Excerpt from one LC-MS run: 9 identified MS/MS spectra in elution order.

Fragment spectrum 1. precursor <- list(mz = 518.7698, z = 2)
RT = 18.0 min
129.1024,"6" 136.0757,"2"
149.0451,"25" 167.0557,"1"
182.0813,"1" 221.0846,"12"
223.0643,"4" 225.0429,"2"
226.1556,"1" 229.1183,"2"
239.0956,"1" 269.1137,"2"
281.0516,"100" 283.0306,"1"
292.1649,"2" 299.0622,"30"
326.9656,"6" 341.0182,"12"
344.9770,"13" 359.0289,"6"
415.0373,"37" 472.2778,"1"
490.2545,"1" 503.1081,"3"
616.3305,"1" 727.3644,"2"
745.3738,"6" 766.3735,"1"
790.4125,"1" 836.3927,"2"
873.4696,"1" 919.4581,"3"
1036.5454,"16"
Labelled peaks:
* 745.3738 = y7
* 919.4581 = b8
* 136.0757 = imm. Y
* 727.3644 = y7-H2O
* 292.1649 = b2
* 229.1183 = y2-H2O
* 790.4125 = b7
* 873.4696 = y8
* 472.2778 = y4
* 616.3305 = y6
Interpretation: YKEGSPKEV - probable

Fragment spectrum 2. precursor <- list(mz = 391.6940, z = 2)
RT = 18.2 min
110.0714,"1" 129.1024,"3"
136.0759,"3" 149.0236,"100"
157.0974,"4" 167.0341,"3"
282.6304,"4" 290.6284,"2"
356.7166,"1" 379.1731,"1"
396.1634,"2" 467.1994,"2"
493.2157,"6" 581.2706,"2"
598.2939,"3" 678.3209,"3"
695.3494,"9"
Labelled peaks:
* 695.3494 = y7
* 157.0974 = a2
* 598.2939 = y6
* 678.3209 = y7-NH3
* 290.6284 = b6^2
* 581.2706 = y6-NH3
* 110.0714 = imm. H
Interpretation: SPGSHNAL - probable

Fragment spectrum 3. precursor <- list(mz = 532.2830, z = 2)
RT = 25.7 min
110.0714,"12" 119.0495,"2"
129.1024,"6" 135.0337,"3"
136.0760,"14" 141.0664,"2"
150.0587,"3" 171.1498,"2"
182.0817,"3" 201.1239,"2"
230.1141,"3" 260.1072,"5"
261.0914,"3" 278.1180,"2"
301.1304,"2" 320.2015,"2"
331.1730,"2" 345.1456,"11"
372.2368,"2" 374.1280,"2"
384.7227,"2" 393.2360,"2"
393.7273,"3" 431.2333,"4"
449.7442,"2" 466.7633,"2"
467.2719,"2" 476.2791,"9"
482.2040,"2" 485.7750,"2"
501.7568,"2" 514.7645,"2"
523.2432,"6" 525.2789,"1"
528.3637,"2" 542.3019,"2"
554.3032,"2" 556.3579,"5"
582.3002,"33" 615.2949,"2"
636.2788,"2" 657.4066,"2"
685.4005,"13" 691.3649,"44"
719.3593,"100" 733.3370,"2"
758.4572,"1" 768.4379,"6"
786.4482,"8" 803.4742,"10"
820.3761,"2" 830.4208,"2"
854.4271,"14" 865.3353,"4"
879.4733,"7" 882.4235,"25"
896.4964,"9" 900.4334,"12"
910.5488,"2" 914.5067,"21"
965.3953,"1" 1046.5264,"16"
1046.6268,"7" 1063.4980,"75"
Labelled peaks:
* 914.5067 = b8
* 685.4005 = b6
* 896.4964 = b8-H2O
* 786.4482 = b7
* 768.4379 = b7-H2O
* 260.1072 = y2-H2O
* 556.3579 = b5
* 261.0914 = y2-NH3
* 393.7273 = b7^2
* 150.0587 = y1
* 384.7227 = b7-H2O^2
* 830.4208 = y7-H2O
* 528.3637 = a5
* 278.1180 = y2
* 657.4066 = a6
* 372.2368 = b3
* 758.4572 = a7
Interpretation: SKRALETQM - probable
Probably mixed in: RSSPPGHYY, charge 2, m/z 532.25; its peaks: y1 182.0817, b3 331.1730, y2 345.1456, y3 482.2040, b5 525.2789, b6 582.3002, y5 636.2788, b7 719.3593, y6 733.3370, b8 882.4235

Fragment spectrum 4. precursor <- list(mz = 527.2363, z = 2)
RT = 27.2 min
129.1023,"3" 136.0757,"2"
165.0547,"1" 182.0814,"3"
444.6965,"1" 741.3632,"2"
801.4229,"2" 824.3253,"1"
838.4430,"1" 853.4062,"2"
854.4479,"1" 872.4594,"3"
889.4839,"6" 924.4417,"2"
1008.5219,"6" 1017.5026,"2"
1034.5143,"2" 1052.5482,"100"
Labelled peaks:
* 136.0757 = imm. Y
* 444.6965 = b8^2
* 824.3253 = y7
Interpretation: TKYHGGEDF - probable

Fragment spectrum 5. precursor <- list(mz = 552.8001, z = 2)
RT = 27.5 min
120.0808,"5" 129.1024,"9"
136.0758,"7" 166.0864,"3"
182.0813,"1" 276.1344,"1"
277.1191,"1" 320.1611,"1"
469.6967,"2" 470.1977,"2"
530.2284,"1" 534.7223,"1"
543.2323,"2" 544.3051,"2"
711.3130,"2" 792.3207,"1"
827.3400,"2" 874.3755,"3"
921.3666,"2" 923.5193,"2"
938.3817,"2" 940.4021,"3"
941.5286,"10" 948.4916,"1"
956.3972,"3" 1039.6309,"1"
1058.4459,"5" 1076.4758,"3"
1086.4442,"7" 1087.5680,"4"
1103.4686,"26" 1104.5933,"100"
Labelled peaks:
* 1104.5933 = precursor
* 136.0758 = imm. Y
* 923.5193 = b8
* 948.4916 = y8
* 182.0813 = y1
Interpretation: RQLPGSQRY - probable

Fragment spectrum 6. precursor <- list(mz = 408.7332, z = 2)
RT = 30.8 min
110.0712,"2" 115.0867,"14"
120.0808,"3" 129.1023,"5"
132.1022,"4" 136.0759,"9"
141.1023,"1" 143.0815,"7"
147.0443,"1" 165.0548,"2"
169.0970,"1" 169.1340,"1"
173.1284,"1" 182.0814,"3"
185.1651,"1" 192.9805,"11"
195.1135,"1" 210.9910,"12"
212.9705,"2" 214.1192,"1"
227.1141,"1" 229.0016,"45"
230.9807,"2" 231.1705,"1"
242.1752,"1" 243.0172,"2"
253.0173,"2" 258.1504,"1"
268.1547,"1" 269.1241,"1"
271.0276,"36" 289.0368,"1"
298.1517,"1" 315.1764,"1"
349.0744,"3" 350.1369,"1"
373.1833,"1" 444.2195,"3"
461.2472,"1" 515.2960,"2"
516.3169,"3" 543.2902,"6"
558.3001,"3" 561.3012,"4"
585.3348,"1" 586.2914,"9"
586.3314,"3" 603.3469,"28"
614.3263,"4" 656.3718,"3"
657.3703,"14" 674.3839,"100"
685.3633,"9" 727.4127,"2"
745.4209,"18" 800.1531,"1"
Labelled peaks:
* 674.3839 = y6
* 603.3469 = y5
* 745.4209 = y7
* 115.0867 = a2
* 657.3703 = a7
* 586.2914 = b6
* 685.3633 = b7
* 143.0815 = b2
* 132.1022 = y1
* 444.2195 = int(ASRE)
* 656.3718 = y6-H2O
* 558.3001 = a6
* 516.3169 = y4
* 727.4127 = y7-H2O
* 585.3348 = y5-H2O
* 315.1764 = int(ASR)
* 373.1833 = int(SRE)
* 214.1192 = b3
* 231.1705 = y2
Interpretation: AAASREVL - confident

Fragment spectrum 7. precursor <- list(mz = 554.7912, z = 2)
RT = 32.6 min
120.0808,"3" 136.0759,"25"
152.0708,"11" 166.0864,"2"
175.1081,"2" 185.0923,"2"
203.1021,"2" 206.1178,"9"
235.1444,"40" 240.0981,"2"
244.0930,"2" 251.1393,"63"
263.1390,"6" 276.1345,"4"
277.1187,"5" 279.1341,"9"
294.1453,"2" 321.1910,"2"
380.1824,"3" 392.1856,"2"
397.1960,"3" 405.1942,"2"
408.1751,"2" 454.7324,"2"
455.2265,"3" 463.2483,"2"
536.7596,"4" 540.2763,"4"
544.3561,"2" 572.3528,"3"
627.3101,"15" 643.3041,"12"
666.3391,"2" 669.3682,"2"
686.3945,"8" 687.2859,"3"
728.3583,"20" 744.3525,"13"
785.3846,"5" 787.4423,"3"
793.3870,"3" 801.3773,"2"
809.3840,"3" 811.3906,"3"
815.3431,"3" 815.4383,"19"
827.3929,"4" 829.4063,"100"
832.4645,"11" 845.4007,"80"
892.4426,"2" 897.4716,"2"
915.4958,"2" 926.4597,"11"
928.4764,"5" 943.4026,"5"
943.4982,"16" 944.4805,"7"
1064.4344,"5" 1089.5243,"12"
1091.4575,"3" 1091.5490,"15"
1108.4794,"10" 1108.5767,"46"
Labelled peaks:
* 1108.5767 = precursor
* 815.4383 = b7
* 943.4982 = b8
* 686.3945 = b6
* 277.1187 = y2-NH3
* 276.1345 = y2-H2O
* 572.3528 = b5
* 120.0808 = imm. F
* 787.4423 = a7
* 294.1453 = y2
* 915.4958 = a8
* 544.3561 = a5
* 166.0864 = y1
* 669.3682 = b6-NH3
* 463.2483 = b8-H2O^2
Interpretation: RKSSINEQF - probable

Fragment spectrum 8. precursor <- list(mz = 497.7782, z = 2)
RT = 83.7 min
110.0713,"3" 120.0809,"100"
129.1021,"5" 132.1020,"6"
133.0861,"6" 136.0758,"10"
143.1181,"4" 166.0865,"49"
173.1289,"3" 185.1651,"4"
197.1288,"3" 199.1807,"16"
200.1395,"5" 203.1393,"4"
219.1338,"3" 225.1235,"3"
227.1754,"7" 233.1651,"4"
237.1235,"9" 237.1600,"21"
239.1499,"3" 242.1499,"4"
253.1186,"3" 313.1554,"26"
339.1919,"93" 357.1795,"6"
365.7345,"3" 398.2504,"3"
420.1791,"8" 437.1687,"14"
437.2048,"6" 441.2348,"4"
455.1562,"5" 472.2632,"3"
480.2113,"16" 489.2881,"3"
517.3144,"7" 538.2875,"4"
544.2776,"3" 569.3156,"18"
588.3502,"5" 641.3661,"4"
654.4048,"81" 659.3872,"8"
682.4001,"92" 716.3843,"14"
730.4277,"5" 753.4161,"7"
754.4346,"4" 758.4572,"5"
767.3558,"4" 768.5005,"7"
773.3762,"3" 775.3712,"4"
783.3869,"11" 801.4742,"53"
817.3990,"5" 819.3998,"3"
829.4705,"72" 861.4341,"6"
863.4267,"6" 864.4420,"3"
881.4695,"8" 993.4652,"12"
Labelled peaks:
* 120.0809 = imm. F
* 682.4001 = b7
* 654.4048 = a7
* 829.4705 = b8
* 801.4742 = a8
* 166.0865 = y1
* 313.1554 = y2
* 569.3156 = b6
* 881.4695 = y8
* 441.2348 = y8^2
* 242.1499 = b2
* 864.4420 = y8-NH3
* 398.2504 = b3
* 225.1235 = b2-NH3
* 219.1338 = b4-H2O^2
Interpretation: IQRGGGIFF - confident

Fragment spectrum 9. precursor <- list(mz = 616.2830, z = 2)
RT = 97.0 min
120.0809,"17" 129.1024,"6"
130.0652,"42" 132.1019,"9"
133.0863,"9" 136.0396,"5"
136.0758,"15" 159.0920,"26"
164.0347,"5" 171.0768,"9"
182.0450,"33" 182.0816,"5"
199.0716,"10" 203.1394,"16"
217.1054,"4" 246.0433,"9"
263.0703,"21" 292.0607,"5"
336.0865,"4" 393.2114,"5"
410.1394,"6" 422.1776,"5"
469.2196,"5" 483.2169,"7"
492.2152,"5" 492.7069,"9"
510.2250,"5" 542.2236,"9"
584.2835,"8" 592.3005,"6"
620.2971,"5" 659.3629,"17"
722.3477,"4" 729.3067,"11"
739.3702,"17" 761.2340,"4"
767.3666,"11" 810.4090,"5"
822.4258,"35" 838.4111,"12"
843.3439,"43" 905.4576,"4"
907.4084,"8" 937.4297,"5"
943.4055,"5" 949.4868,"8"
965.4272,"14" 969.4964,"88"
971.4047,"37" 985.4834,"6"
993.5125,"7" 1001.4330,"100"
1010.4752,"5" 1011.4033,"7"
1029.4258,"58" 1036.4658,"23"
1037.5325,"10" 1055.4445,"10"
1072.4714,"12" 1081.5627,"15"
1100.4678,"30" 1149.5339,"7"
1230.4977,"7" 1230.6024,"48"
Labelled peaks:
* 1001.4330 = a7
* 969.4964 = y7
* 1029.4258 = b7
* 843.3439 = b6
* 822.4258 = y6
* 1100.4678 = b8
* 159.0920 = imm. W
* 1036.4658 = b8-CH4SO
* 263.0703 = b2
* 120.0809 = imm. F
* 659.3629 = y5
* 203.1394 = y2
* 136.0758 = imm. Y
* 965.4272 = b7-CH4SO
* 1072.4714 = a8
* 729.3067 = b5
* 199.0716 = b2-CH4SO
* 132.1019 = y1
* 542.2236 = b8-NH3^2
* 584.2835 = precursor-CH4SO^2
* 410.1394 = b3
* 422.1776 = b6^2
* 620.2971 = int(YRNW)
Interpretation: DM[+15.9949]FYRNWAL - confident

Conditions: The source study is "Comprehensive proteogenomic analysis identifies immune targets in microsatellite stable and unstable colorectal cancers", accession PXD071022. The sample analysed here came from Homo sapiens. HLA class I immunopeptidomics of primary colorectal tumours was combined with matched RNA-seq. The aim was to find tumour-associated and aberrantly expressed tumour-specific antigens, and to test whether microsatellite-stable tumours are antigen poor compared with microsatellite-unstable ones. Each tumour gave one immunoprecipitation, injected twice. The sample: material: primary tumor tissue (colon); clinical group: colorectal adenocarcinoma; extract: HLA class I peptides (W6/32 immunoprecipitation). These are peptides measured without any protease digest. MS instrument: Orbitrap Ascend.